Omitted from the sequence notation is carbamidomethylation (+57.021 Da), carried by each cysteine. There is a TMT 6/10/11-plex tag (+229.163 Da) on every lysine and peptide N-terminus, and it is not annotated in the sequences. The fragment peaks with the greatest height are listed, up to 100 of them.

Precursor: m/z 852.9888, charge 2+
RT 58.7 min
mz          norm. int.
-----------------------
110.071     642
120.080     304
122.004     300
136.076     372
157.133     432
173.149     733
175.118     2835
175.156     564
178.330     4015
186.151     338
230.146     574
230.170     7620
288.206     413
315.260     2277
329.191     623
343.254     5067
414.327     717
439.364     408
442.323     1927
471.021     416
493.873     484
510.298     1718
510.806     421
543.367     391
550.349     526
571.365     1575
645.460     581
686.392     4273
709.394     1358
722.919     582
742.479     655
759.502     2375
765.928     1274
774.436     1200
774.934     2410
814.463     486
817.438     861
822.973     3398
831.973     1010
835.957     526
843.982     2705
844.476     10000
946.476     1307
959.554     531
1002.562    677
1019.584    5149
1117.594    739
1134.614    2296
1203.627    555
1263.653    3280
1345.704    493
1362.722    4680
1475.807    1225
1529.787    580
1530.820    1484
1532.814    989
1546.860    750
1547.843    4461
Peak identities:
y1 +R 175.118
y2 +I 288.206
y3 +K 645.460
y4 +N 759.502
y6 +ME 1019.584
y6^2 510.298
y7 +D 1134.614
y8 +E 1263.653
y9 +V 1362.722
b1 +L 343.254
b2 +V 442.323
b3 +E 571.365
b4 +D 686.392
b5 +M 817.438
b6 +E 946.476
b8^2 +NK 709.394
b9^2 +I 765.928
y4-NH3 742.479
y6-NH3 1002.562
y7-NH3 1117.594
y9-NH3 1345.704
a1 315.260
a2 414.327
a3 543.367
precursor-H2O^2 843.982
precursor-NH3^2 844.476
whole tag 230.170
Peptide call: LVEDMENKIR
Confidence in the match: high, 99%
Mods: only the fixed ones | Calculated monoisotopic mass: 1703.9646 Da | Mass error: -0.9 ppm | Share of listed intensity explained: 68% | Backbone bonds with an ion: 9 of 9 | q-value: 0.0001 | From protein: F-actin-capping protein subunit beta (CAPZB, P47756) | Position in protein: 216-225 | Protein's organism: Homo sapiens

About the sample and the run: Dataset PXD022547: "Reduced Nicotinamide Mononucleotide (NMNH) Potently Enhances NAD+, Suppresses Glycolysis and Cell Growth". The analysed material came from Homo sapiens. Conditions of this sample: material: cultured cells. The digestion used trypsin. For these measurements the instrument was Orbitrap Fusion Lumos and fragmentation was done by HCD.